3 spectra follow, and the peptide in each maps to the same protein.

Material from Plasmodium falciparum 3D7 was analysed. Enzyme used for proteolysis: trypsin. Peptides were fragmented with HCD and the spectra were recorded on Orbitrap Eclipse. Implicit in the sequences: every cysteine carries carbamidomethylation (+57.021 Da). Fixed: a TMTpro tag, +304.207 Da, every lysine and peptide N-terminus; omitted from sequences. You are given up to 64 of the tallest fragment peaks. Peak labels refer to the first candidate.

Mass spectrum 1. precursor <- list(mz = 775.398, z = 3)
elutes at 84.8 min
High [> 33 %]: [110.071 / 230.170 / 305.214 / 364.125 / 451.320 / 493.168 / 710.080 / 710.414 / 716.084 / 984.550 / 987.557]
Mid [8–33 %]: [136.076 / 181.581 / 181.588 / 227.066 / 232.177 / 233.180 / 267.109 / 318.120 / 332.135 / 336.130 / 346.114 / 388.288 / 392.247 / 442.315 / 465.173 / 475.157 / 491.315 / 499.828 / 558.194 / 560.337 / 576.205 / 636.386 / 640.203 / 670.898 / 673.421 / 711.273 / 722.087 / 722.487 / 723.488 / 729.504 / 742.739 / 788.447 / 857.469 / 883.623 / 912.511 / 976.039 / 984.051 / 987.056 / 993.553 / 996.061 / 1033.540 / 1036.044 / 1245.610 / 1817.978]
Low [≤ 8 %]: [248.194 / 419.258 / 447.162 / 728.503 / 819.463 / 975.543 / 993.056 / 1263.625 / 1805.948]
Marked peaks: 451.320 y1 +K, 883.623 y2 +K, 442.315 y2 2+, 499.828 y3 2+ +D, 636.386 y5 2+ +CI, 392.247 b1 +S, 491.315 b2 +V, 670.898 y6-H3PO4 2+, 560.337 b3-H3PO4, 673.421 b4-H3PO4, 788.447 b5-H3PO4, 742.739 prec-H3PO4 3+, 305.214 whole tag
Candidate: SVS(+79.97)IDS(+79.97)CIDKK
Probability correct: 0.99

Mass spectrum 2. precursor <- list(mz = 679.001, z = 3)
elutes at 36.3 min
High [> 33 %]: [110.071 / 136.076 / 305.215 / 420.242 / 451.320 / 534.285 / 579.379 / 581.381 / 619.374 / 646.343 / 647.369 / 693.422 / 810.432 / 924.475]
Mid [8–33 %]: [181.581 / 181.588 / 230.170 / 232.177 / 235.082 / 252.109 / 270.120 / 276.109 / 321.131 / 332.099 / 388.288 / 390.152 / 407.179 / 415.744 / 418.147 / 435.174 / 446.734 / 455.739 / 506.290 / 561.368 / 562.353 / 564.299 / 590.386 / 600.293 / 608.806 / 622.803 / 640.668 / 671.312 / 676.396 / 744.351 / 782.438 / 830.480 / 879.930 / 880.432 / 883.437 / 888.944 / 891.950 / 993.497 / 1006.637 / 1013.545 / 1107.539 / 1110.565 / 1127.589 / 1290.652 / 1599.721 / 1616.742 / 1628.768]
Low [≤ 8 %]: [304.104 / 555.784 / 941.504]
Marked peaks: 451.320 y1 +K, 579.379 y2 +Q, 693.422 y3 +N, 830.480 y4 +H, 415.744 y4 2+, 420.242 b1 +D, 534.285 b2 +N, 647.369 b3 +I, 810.432 b4 +Y, 924.475 b5 +N, 561.368 y2-H2O, 562.353 y2-NH3, 676.396 y3-NH3, 1013.545 y6-H3PO4, 1127.589 y7-H3PO4, 564.299 y7-H3PO4 2+, 1290.652 y8-H3PO4, 993.497 b6-H3PO4, 1107.539 b7-H3PO4, 622.803 b8-H3PO4 2+, 506.290 a2, 619.374 a3, 782.438 a4, 646.343 prec-H3PO4 3+, 252.109 int. NH, 110.071 H immonium, 136.076 Y immonium, 305.215 whole tag
Candidate: DNIYNS(+79.97)NHNQK
Probability correct: 0.99

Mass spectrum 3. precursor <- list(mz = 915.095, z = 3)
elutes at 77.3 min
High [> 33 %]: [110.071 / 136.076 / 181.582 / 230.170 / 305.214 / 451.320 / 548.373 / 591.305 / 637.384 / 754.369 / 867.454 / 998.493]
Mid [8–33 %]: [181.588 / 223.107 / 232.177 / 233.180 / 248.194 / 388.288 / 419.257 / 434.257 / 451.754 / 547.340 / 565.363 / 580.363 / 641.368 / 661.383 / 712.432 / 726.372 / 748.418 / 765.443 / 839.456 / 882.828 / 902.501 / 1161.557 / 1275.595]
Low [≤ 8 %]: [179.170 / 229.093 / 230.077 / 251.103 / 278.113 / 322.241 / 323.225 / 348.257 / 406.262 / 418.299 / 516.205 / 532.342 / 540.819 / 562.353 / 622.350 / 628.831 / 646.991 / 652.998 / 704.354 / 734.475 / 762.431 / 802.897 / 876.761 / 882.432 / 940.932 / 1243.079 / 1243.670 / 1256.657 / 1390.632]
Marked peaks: 451.320 y1 +K, 580.363 y2 +E, 637.384 y3 +G, 765.443 y4 +Q, 902.501 y5 +H, 451.754 y5 2+, 419.257 b1 +N, 591.305 b3 +GD, 754.369 b4 +Y, 867.454 b5 +L, 998.493 b6 +M, 1161.557 b7 +Y, 1275.595 b8 +N, 562.353 y2-H2O, 748.418 y4-NH3, 1256.657 y9-H3PO4, 628.831 y9-H3PO4 2+, 940.932 b14-H3PO4 2+, 726.372 a4, 839.456 a5, 882.432 prec-H3PO4 3+, 229.093 int. NN, 278.113 int. YN, 110.071 H immonium, 136.076 Y immonium, 305.214 whole tag
Candidate: NGDYLMYNNGLS(+79.97)DHQGEK
Probability correct: 0.99

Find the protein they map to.
NE-rich protein (PF3D7_0723800, Q8IBL5).